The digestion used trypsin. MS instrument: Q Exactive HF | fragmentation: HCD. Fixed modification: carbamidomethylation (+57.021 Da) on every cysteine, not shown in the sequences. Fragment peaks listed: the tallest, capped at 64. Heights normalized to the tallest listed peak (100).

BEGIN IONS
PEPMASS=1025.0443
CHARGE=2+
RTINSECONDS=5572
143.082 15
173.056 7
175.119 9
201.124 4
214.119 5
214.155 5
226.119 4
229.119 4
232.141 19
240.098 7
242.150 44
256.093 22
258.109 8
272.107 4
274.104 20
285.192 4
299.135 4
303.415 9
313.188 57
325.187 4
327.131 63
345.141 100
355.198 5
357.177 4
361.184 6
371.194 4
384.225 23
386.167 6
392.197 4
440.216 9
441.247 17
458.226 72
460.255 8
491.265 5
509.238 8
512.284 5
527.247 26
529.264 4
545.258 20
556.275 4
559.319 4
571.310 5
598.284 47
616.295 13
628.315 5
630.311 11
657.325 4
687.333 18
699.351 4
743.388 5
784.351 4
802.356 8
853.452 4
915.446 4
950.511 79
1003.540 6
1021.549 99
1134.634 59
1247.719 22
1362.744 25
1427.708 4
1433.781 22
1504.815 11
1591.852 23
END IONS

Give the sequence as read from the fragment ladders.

Precursor at m/z 1025.0443 and 2+, hence neutral mass 2048.074 Da.

y series, reading in from the C-terminus, initial value water plus a proton (19.018):
y1 175.119: +156.101 = R
y2 232.141: +57.022 = G
y3 361.184: +129.043 = E
y4 460.255: +99.071 = V
y5 559.319: +99.064 = V
y7 853.452: +294.133 = maybe F + F
y8 950.511: +97.059 = P
y9 1021.549: +71.038 = A
y10 1134.634: +113.085 = L/I
y11 1247.719: +113.085 = L/I
y12 1362.744: +115.025 = D
y13 1433.781: +71.037 = A
y14 1504.815: +71.034 = A
y15 1591.852: +87.037 = S
Subtracting the last y ion from MH+: 457.23 = a stretch that the mass alone does not identify

b ladder, read from the N-terminal end, beginning with a proton (1.007):
b 173.056: +172.049 = a mass that would fit D + G
b 274.104: +101.048 = T
b 345.141: +71.037 = A
b 458.226: +113.085 = L/I
b 545.258: +87.032 = S
b 616.295: +71.037 = A
b 687.333: +71.038 = A
b 802.356: +115.023 = D
b 915.446: +113.090 = L/I

Together the steps give [172.049]TALSAADLLAP[294.133]VVEGR, with each open stretch written as its mass. Each L may be isoleucine.

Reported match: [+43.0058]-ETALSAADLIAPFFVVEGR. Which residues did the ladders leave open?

Gap 172.049 -> [+43.0058]-E (172.048)
Gap 294.133 -> FF (294.137)
Whole peptide: calculated 2048.058 Da, measured 2048.074.

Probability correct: 90%
Fragment annotation: 345.141: b3 | 1021.549: y9 | 950.511: y8 | 458.226: b4 | 327.131: b3-H2O | 1134.634: y10 | 598.284: b6-H2O | 527.247: b5-H2O | 1362.744: y12 | 1591.852: y15 | 1247.719: y11 | 1433.781: y13 | 256.093: b2-H2O | 274.104: b2 | 545.258: b5 | 232.141: y2 | 687.333: b7 | 143.082: int. AA | 616.295: b6 | 1504.815: y14 | 440.216: b4-H2O | 175.119: y1 | 258.109: int. AAD | 802.356: b8 | 460.255: y4 | 173.056: b1 | 361.184: y3 | 1003.540: y9-H2O | 491.265: int. PFFV | 392.197: int. PFF | 915.446: b9 | 371.194: int. AADL | 784.351: b8-H2O | 559.319: y5 | 853.452: y7 | 229.119: int. DL | 201.124: int. LS